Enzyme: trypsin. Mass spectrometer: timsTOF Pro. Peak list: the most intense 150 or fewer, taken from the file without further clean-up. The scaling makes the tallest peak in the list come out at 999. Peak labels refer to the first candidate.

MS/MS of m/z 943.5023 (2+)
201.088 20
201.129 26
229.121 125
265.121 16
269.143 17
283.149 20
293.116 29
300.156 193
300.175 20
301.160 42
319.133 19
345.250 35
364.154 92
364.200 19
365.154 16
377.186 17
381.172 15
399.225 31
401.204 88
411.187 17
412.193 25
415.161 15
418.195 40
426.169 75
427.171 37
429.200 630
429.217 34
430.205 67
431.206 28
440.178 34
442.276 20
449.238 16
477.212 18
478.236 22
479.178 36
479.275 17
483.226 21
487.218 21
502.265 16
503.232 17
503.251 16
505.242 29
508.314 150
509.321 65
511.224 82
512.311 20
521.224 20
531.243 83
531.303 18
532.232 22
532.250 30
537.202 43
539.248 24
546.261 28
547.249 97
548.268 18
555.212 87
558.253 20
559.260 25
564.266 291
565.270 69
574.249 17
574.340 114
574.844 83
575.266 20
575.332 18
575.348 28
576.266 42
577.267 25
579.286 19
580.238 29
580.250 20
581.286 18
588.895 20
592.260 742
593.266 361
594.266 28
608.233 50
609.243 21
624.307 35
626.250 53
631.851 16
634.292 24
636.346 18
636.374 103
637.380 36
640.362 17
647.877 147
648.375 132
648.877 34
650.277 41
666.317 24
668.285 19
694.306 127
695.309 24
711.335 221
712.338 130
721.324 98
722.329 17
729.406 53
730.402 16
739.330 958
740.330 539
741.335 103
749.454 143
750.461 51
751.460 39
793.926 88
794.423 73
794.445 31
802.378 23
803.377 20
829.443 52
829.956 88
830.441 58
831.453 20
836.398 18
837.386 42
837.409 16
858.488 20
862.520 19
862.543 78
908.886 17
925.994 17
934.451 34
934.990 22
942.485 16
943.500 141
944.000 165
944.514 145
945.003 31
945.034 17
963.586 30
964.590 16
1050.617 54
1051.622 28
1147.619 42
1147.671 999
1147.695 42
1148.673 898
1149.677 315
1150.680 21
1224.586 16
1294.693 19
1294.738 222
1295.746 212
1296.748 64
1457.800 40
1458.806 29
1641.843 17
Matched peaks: y3 = 345.25, y4 = 508.31, y5 = 636.37, y6 = 749.45, y7 = 862.54, y8 = 963.59, y9 = 1050.62, y10 = 1147.67, y10^2 = 574.34, y11 = 1294.74, y11^2 = 647.88, y12 = 1457.80, y12^2 = 729.41, y13^2 = 793.93, y14^2 = 829.44, b2 = 229.12, b3 = 300.16, b4 = 429.20, b5 = 592.26, b6 = 739.33, b4-H2O = 411.19, b5-H2O = 574.25, b6-H2O = 721.32, a4 = 401.20, a5 = 564.27, a6 = 711.34, parent-NH3^2 = 934.99, parent^2 = 943.50, int(AQ(+0.98)) = 201.09, int(Q(+0.98)Y) = 293.12, int(AQ(+0.98)Y) = 364.15, int(PSTI) = 399.23, int(PSTIL) = 512.31, int(PSTILQ) = 640.36, b3 M+1 = 301.16, int(AQ(+0.98)Y) M+1 = 365.15, b4 M+1 = 430.21, b4 M+2 = 431.21, y4 M+1 = 509.32, a5 M+1 = 565.27, y10^2 M+1 = 574.84, y10^2 M+2 = 575.35, b5 M+1 = 593.27, b5 M+2 = 594.27, y5 M+1 = 637.38, y11^2 M+1 = 648.38, y11^2 M+2 = 648.88, a6 M+1 = 712.34, b6-H2O M+1 = 722.33, b6 M+1 = 740.33, b6 M+2 = 741.34, y6 M+1 = 750.46, y6 M+2 = 751.46, y13^2 M+1 = 794.42, parent^2 M+1 = 944.00, y8 M+1 = 964.59, y9 M+1 = 1051.62, y10 M+1 = 1148.67, y10 M+2 = 1149.68, y10 M+3 = 1150.68, y11 M+1 = 1295.75, y11 M+2 = 1296.75, y12 M+1 = 1458.81
Ranked matches:
1) DLAQ(+0.98)YFPSTILQYVVK (99%)
Mods: deamidation on Q4 | Elemental formula: C90H136N18O26 | Precursor mass error: +1.4 ppm | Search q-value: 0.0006 | Precursor neutral mass: 1884.990 Da | Order taken from the database: D1-L2, V14-K16